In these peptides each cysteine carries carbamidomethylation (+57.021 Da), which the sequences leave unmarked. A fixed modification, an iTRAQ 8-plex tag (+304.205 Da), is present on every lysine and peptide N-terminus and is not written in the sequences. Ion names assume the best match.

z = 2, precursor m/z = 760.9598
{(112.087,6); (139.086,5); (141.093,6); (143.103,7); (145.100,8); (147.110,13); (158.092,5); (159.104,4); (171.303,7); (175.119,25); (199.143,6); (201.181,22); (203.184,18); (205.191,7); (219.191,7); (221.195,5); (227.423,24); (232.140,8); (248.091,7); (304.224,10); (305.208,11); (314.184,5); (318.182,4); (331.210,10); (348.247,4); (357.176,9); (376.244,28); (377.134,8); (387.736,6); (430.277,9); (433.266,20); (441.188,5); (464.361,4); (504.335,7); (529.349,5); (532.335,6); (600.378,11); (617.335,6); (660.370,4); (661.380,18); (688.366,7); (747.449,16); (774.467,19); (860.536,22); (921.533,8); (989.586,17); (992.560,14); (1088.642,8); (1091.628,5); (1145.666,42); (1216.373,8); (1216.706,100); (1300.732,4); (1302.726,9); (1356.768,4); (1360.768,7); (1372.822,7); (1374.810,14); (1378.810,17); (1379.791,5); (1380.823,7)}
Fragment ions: 175.119 is y1; 232.140 is y2; 331.210 is y3; 430.277 is y4; 529.349 is y5; 600.378 is y6; 747.449 is y7; 860.536 is y8; 989.586 is y9; 1088.642 is y10; 1145.666 is y11; 376.244 is b1; 433.266 is b2; 532.335 is b3; 661.380 is b4; 774.467 is b5; 921.533 is b6; 992.560 is b7; 1091.628 is b8; 158.092 is y1-NH3; 314.184 is y3-NH3; 504.335 is a3; 199.143 is int(VV); 318.182 is int(FAV); 112.087 is immonium R-NH3
Proposed peptide: AGVEIFAVVVGR
ID confidence: near certain
Close rivals: none found
Modifications: only the fixed ones
Chemical formula: C63[13C]7H117N18[15N]O18
Precursor mass error: +1.4 ppm
Share of listed intensity explained: 45%
Backbone bonds with an ion: 11 of 11
Precursor neutral mass: 1519.905 Da
Residues whose order the peaks leave open: none

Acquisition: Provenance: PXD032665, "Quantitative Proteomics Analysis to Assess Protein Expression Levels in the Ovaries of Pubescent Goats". The origin of the sample is Capra hircus. Sample conditions: strain: Anhui white goat; material: ovary; itraq mix: prepubertal and pubertal ovaries. Proteins were proteolysed with trypsin. The data come from Q Exactive HF.